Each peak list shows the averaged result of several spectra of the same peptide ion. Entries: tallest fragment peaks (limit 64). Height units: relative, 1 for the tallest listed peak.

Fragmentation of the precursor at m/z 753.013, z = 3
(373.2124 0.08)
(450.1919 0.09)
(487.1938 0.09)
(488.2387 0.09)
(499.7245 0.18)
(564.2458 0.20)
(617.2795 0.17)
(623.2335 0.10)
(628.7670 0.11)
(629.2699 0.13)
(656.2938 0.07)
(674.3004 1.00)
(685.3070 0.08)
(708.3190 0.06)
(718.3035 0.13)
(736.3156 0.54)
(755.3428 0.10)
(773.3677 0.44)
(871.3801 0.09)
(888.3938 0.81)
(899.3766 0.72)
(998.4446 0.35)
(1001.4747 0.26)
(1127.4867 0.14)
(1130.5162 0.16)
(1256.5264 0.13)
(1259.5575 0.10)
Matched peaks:
| m/z | ion |
|---|---|
| 373.2124 | y(3) +TPR |
| 488.2387 | y(4) +D |
| 617.2795 | y(5) +E |
| 674.3004 | y(6) +G |
| 773.3677 | y(7) +V |
| 888.3938 | y(8) +D |
| 1001.4747 | y(9) +I |
| 1130.5162 | y(10) +E |
| 1259.5575 | y(11) +E |
| 623.2335 | b(6) |
| 736.3156 | b(7) +L |
| 899.3766 | b(8) +Y |
| 450.1919 | b(8)^2 |
| 998.4446 | b(9) +V |
| 499.7245 | b(9)^2 |
| 1127.4867 | b(10) +E |
| 564.2458 | b(10)^2 |
| 1256.5264 | b(11) +E |
| 628.7670 | b(11)^2 |
| 685.3070 | b(12)^2 +I |
| 656.2938 | y(6)-H2O |
| 718.3035 | b(7)-H2O |
| 708.3190 | a(7) |
| 871.3801 | a(8) |
| 487.1938 | int(EEID) |
| 629.2699 | b(11)^2+i |
First choice: HPDADSLYVEEIDVGEDTPR
Probability: 0.99
Theoretical neutral mass: 2256.0182 Da | Stretches of unproven order: H1-S6, T18-R20

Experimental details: Species: Zea mays. Spectra were acquired by CID fragmentation.